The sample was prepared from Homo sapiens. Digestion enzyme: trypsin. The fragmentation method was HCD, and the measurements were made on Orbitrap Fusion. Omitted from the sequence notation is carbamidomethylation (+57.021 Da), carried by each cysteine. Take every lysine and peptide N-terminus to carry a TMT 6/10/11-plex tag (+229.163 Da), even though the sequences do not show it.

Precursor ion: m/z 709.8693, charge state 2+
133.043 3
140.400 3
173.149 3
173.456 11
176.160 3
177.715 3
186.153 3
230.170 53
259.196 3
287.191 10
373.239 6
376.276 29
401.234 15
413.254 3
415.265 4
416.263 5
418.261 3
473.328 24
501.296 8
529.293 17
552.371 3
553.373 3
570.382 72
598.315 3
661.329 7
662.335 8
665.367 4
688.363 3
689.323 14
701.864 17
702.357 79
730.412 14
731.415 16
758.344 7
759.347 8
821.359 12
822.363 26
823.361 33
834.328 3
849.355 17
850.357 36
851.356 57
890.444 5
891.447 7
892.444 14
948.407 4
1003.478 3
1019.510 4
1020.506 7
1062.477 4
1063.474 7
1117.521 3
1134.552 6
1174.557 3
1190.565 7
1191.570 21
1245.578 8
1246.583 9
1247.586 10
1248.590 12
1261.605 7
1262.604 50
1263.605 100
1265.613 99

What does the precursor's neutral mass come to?
That works out to 1417.724 Da: (m/z − 1.00728) × 2.

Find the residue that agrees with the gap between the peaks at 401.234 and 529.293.
They sit 128.059 apart, and that matches glutamine (Q) (residue mass 128.059).

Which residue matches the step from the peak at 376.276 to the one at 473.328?
The gap amounts to 97.052; the matching residue is proline (P) at residue mass 97.053.

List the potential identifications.
GNQCCPPK (secure, 99%)

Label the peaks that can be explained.
376.276 -> y1 +K | 473.328 -> y2 +P | 570.382 -> y3 +P | 730.412 -> y4 +C | 890.444 -> y5 +C | 287.191 -> b1 +G | 401.234 -> b2 +N | 529.293 -> b3 +Q | 689.323 -> b4 +C | 849.355 -> b5 +C | 552.371 -> y3-H2O | 259.196 -> a1 | 373.239 -> a2 | 501.296 -> a3 | 661.329 -> a4 | 821.359 -> a5 | 133.043 -> Imm-C(cam) | 230.170 -> intact tag

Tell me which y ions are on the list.
y1, y2, y3, y4 and y5.